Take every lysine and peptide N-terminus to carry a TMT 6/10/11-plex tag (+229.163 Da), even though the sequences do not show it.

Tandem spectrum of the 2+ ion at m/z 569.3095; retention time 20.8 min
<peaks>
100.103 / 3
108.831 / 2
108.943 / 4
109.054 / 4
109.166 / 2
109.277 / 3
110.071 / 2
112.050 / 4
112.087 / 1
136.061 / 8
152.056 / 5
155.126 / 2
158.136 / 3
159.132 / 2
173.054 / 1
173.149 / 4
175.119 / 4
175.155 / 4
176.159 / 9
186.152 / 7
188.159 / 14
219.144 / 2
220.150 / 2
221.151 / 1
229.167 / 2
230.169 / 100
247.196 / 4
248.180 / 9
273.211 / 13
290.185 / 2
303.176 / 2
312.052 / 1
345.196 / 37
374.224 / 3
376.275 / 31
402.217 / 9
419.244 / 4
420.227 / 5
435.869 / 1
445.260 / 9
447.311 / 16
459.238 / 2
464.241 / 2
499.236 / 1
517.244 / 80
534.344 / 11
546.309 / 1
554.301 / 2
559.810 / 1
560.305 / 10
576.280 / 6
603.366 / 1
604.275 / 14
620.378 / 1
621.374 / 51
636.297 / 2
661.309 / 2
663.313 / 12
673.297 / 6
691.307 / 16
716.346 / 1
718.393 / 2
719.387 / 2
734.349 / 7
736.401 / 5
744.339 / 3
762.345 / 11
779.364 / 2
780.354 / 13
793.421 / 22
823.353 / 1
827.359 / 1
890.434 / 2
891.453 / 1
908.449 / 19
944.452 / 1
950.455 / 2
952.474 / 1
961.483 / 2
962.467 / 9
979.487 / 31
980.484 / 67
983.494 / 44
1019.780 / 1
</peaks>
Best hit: DGDSSAK
Match confidence: fairly high
Formula: C41[13C]8H82N10[15N]2O18; Cleavages seen: 6 of 6; Precursor neutral mass: 1136.604 Da
Peak labels: int(GD) 173.054, intact tag 230.169, b1 345.196, a2 374.224, y1 376.275, b2 402.217, y2 447.311, b3-H2O 499.236, b3 517.244, y3 534.344, precursor-H2O++ 560.305, a4 576.280, y4-H2O 603.366, b4 604.275, y4 621.374, a5 663.313, b5-H2O 673.297, b5 691.307, y5-H2O 718.393, a6 734.349, y5 736.401, b6-H2O 744.339, b6 762.345, y6 793.421

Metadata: The peptides result from digestion with trypsin. Tandem mass spectra were obtained by HCD.